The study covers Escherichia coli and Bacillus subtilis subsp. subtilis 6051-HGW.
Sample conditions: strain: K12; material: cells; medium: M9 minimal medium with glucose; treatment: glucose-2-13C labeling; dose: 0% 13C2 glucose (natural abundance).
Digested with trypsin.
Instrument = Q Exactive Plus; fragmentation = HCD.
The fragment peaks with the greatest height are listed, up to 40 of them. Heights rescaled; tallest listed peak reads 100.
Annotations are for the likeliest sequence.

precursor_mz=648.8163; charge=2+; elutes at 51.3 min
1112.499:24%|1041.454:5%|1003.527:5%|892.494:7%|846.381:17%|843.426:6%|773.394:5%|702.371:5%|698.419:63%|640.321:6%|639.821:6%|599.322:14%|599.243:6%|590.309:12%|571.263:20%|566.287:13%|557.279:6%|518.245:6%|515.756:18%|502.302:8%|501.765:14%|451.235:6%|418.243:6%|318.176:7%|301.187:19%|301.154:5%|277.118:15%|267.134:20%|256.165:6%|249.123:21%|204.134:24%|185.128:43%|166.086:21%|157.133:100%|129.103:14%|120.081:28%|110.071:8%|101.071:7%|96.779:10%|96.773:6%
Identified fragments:
157.133	a(2)
185.128	b(2)
120.081	imm F
1112.499	y(10)
166.086	y(1)
249.123	y(2)-H2O
267.134	y(2)
515.756	b(10)(2+)
566.287	b(11)(2+)
110.071	imm H
101.071	imm Q
640.321	p-H2O(2+) 13C
639.821	p-H2O(2+)
557.279	b(11)-H2O(2+)
451.235	b(9)(2+)
256.165	b(3)
1041.454	y(9)
773.394	b(8)
702.371	b(7)
Top hit: AIATAHHAQETF (very likely)
Modifications: none; Precursor mass error: -6.0 ppm; Explained intensity: 55%; Cleavages seen: 7 of 11; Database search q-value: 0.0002; Taxon: Escherichia coli; Precursor neutral mass: 1295.618 Da; Order not fixed by the main ion series: A1-I2, T4-H7